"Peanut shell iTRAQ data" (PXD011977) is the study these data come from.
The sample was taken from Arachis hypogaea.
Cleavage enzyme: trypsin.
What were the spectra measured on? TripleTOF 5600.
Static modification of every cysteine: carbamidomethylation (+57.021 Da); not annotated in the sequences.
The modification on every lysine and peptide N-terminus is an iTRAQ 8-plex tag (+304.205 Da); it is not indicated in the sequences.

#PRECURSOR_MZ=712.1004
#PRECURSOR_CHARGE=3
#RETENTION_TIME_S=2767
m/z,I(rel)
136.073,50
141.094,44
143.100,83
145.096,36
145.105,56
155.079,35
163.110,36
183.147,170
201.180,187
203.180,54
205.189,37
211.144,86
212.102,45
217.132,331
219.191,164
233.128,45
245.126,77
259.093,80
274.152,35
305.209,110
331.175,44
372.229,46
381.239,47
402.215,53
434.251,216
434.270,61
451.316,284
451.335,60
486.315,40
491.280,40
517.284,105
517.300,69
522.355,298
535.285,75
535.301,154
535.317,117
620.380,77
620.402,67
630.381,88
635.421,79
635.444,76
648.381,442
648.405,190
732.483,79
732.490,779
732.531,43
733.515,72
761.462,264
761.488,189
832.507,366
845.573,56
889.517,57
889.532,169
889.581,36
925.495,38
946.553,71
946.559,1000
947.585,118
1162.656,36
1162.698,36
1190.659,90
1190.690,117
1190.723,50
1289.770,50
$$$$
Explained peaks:
451.316,y1
522.355,y2
635.444,y3
732.490,y4
845.573,y5
434.251,b1
535.301,b2
648.381,b3
761.462,b4
832.507,b5
889.532,b6
946.553,b7
1190.659,b9
517.300,b2-H2O
630.381,b3-H2O
620.402,a3
155.079,int. GP
183.147,int. LP-CO
211.144,int. LP
212.102,int. GGP
217.132,int. PF-CO
245.126,int. PF
305.209,tag ion
ID: ETLIAGGPFVLPLAK
Estimated probability: 0.99
Modifications: only the fixed ones
Elemental formula: C87[13C]14H168N22[15N]2O25
Calculated mass: 2133.3023 Da
Error: -10.7 ppm
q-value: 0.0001